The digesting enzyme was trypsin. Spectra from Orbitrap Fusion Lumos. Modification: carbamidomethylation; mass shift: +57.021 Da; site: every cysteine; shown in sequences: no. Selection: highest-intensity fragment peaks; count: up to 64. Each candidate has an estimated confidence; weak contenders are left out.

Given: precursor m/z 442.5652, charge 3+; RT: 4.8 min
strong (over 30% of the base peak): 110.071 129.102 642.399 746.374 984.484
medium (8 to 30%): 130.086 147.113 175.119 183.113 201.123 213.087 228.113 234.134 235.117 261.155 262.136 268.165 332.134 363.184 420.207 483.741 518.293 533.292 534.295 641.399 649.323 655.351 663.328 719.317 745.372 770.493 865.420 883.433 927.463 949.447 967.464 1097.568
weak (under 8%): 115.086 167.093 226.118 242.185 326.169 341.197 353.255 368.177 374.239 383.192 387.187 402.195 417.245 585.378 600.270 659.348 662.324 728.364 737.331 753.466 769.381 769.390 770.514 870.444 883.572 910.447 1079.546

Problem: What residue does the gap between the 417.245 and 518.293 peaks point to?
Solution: The gap amounts to 101.048; the matching residue is threonine (T) at residue mass 101.048.

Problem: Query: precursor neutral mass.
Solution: First m/z − 1.00728, then × 3: 1324.674 Da.

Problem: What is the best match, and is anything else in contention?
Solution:
1. EVIGGTNHTLER	0.99

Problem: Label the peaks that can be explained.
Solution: immonium H 110.071; y1 175.119; a2 201.123; y3 417.245; y9-H2O^2 483.741; y4 518.293; y5 655.351; y6 769.390; y7 870.444; y8 927.463; y9-NH3 967.464; y9 984.484; y10 1097.568

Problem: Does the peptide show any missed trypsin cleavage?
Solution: It has none.

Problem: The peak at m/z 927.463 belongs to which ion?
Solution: The signal at m/z 927.463 corresponds to y8, namely the last 8 residues (GTNHTLER), charge 1+.

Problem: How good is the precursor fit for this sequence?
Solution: From the calculated m/z, 442.5651, an error of +0.2 ppm follows.